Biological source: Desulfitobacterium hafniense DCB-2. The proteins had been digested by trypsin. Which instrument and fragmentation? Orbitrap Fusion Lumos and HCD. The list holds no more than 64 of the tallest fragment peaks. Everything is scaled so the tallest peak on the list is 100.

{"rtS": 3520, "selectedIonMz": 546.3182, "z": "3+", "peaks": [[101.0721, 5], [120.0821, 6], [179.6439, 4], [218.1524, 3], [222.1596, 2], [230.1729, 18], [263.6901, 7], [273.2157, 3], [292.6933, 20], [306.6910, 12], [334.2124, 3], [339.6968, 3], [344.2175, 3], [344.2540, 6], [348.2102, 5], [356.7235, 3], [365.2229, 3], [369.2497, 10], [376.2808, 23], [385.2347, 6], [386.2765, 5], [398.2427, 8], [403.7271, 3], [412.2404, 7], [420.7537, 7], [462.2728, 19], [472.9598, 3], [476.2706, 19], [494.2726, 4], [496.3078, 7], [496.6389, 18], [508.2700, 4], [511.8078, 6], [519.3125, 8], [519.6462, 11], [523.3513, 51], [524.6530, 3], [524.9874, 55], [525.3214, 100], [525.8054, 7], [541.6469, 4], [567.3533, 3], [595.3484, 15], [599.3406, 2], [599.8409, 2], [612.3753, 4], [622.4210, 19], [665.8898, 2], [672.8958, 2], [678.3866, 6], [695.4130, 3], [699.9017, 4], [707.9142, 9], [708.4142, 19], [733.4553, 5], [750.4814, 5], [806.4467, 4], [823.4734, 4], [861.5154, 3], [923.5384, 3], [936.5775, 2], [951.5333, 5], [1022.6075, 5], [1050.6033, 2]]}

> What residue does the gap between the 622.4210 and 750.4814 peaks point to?
Delta = 128.0604; match: glutamine (Q) (residue mass 128.0586).

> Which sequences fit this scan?
(tmt)-RPEM(ox)QQVFK(tmt)
Est. probability: 99%

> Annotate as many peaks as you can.
101.0721 [imm Q], 120.0821 [imm F], 230.1729 [whole tag], 306.6910 [b3(2+)], 376.2808 [y1], 386.2765 [b1], 508.2700 [b6(2+)], 523.3513 [y2], 524.9874 [prec-64(3+)], 525.3214 [prec-64(3+) iso1], 595.3484 [b3-17], 612.3753 [b3], 622.4210 [y3], 695.4130 [b4-64], 733.4553 [y4-17], 750.4814 [y4], 823.4734 [b5-64], 861.5154 [y5-17], 951.5333 [b6-64], 1050.6033 [b7-64]

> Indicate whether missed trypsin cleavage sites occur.
There are none.

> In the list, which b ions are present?
b1, b3 and b6.

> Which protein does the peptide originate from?
Aspartate--tRNA(Asp/Asn) ligase (aspS, B8FQR6), residues 136 to 144.